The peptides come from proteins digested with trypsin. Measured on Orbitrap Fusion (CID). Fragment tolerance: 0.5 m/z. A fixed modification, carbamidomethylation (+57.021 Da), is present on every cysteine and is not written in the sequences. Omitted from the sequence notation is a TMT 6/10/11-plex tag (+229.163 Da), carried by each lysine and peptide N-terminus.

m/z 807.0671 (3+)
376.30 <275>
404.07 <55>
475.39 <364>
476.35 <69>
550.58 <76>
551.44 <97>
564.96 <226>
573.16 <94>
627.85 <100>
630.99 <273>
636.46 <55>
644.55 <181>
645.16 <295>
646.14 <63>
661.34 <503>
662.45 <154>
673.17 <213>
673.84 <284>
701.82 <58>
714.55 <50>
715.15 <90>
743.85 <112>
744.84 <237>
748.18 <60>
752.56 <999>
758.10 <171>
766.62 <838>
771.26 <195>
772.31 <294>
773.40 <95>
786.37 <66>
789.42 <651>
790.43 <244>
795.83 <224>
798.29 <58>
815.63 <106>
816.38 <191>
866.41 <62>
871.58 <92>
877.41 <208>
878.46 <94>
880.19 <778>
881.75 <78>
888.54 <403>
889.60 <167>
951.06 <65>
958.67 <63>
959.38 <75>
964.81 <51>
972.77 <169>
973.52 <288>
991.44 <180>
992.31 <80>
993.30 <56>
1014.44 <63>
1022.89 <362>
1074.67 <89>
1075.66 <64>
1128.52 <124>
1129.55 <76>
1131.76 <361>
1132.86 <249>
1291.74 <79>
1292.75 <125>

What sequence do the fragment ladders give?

The precursor sits at m/z 807.0671 with charge 3+, so the neutral mass is 2418.179 Da.

y fragments, read from the C-terminus, starting with one water and one proton (19.018):
y1 376.30: +357.28 = K(+229.16)
y2 475.39: +99.09 = V
y3 661.34: +185.95 = W
y4 789.42: +128.08 = Q
y5 888.54: +99.12 = V
y6 1074.67: +186.13 = W
y7 1131.76: +57.09 = G
y8 1291.74: +159.98 = C(+57.02)
Spacing between the final y ion and MH+: 1127.45 = residues not identified by this step

From a start of one proton (1.007), the b ions read from the N-terminal end:
b? 877.41: +876.40 = residues not identified by this step
b? 991.44: +114.03 = N
b? 1128.52: +137.08 = H

Putting the steps together: <gap 876.40>NHCGWVQWVK. This is not a full sequence.

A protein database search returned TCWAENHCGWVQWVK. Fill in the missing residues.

876.40 Da is [TMT6plex]-TC[Carbamidomethyl]WAE, whose residues add up to 876.400.
Calculated mass 2418.177 Da; observed 2418.179 Da.

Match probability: 99%
Fragment ions:
376.30  y1
475.39  y2
476.35  y2 isotope
564.96  b7 2+
645.16  b8 2+
661.34  y3
662.45  y3 isotope
673.17  b9 2+
715.15  y9 2+
766.62  b10 2+
789.42  y4
790.43  y4 isotope
877.41  b5
878.46  b5 isotope
880.19  b12 2+
888.54  y5
889.60  y5 isotope
991.44  b6
992.31  b6 isotope
1022.89  b14 2+
1074.67  y6
1075.66  y6 isotope
1128.52  b7
1129.55  b7 isotope
1131.76  y7
1132.86  y7 isotope
1291.74  y8